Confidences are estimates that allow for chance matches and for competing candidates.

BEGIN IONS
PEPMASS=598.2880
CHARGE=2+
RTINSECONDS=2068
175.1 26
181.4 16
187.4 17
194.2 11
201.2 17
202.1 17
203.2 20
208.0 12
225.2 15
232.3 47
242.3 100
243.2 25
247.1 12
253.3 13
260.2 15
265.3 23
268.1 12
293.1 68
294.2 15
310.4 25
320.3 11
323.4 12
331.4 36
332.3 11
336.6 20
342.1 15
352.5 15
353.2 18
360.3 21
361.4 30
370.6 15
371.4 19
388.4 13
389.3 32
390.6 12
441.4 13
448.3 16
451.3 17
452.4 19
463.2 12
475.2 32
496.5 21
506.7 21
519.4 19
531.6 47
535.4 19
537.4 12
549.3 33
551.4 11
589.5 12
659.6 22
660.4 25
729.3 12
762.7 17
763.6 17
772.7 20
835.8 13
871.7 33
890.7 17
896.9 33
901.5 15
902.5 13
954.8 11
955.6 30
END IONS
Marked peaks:
| m/z | ion |
|---|---|
| 175.1 | y1 |
| 475.2 | y3 |
| 660.4 | y5 |
| 242.3 | b2 |
| 389.3 | b3 |
| 225.2 | b2-NH3 |
| 371.4 | b3-H2O |
| 361.4 | y2 or a3 |
Top hit: LQM(+15.99)FANNWR - near certain, 99%
PTMs: oxidation on M3
Molecular formula: C53H78N16O14S
Calculated mass: 1194.5604 Da
Precursor error: +0.9 ppm
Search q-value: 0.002
Protein match: Pro-cathepsin H (Ctsh, P49935)
Protein positions: 53-61

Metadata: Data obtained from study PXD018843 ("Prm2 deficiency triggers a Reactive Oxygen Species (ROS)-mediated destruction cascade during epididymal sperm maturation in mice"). The sample originates from Mus musculus. Digestion: trypsin. Data were collected with CID fragmentation on LTQ Orbitrap Elite. The fragment scans are low resolution (about ±0.5 m/z).